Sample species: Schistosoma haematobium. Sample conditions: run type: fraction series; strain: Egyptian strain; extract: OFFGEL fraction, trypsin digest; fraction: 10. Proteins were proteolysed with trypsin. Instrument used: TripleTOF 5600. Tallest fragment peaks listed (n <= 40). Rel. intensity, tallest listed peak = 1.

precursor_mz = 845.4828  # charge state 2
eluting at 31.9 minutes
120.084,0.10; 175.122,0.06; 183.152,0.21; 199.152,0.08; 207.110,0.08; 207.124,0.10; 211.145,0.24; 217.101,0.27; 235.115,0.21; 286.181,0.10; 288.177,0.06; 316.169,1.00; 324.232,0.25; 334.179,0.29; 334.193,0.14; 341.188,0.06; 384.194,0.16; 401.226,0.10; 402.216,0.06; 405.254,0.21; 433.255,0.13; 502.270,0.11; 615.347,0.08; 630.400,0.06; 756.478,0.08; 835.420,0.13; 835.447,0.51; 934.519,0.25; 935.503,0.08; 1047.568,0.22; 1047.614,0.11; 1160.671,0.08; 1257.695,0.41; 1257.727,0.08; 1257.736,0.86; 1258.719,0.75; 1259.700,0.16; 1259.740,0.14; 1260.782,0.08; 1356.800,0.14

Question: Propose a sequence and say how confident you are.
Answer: FSVVPILVGYLTPER [99%]

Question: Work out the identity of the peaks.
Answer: {"120.084": "imm(F)", "175.122": "y1", "207.110": "a2", "217.101": "b2-H2O", "316.169": "b3-H2O", "324.232": "internal PIL", "334.179": "b3", "384.194": "y3-NH3", "405.254": "a4", "433.255": "b4", "502.270": "y4", "615.347": "y5", "756.478": "b7", "835.420": "y7", "934.519": "y8", "1047.568": "y9", "1160.671": "y10", "1257.727": "y11", "1356.800": "y12"}

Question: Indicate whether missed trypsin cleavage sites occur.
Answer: No site was missed.

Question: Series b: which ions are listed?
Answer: b3, b4 and b7.